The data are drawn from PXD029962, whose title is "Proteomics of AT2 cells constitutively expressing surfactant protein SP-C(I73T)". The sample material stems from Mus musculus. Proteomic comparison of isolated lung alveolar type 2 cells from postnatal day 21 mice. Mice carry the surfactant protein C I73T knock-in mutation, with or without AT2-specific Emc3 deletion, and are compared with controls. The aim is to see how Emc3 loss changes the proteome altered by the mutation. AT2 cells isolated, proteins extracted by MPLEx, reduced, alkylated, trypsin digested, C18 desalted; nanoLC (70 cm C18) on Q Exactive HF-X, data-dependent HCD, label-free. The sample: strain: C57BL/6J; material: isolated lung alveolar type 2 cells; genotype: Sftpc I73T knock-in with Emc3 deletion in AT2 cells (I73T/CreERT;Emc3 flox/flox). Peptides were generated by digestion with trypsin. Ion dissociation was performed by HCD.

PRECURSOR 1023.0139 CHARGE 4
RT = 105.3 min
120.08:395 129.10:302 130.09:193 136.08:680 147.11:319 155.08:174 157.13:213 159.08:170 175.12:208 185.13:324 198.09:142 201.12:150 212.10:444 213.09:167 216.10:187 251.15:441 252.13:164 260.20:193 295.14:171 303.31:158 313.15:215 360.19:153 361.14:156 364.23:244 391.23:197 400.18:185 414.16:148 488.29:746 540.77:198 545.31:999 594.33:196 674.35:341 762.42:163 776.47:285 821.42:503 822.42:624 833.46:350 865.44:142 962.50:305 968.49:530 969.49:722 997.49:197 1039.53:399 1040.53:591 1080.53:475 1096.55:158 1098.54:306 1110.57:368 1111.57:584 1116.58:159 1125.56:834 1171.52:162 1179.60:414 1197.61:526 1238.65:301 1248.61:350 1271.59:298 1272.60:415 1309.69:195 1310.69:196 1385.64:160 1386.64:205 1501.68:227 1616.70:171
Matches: {"IHITETSTNTVPNTSPTAASASADLNGQAIYEAC[Carbamidomethyl]QTILK": 0.90}
Mods: carbamidomethylation on C34; Error: +6.3 ppm; Intensity explained: 38%; From protein: Xanthine dehydrogenase/oxidase (Xdh, Q00519); Protein's organism: Mus musculus
Identified fragments:
129.10 → y1-H2O
130.09 → y1-NH3
136.08 → Y immonium
147.11 → y1
251.15 → b2
260.20 → y2
295.14 → internal-PNT-H2O
313.15 → internal-PNT
364.23 → b3
400.18 → internal-PNTS
540.77 → b10-H2O++
594.33 → b5
762.42 → y6
833.46 → y7
865.44 → b8-H2O
962.50 → y8
997.49 → b9
1080.53 → b10-H2O
1098.54 → b10
1125.56 → y9
1179.60 → b11-H2O
1197.61 → b11
1238.65 → y10
1309.69 → y11
1310.69 → y11 isotope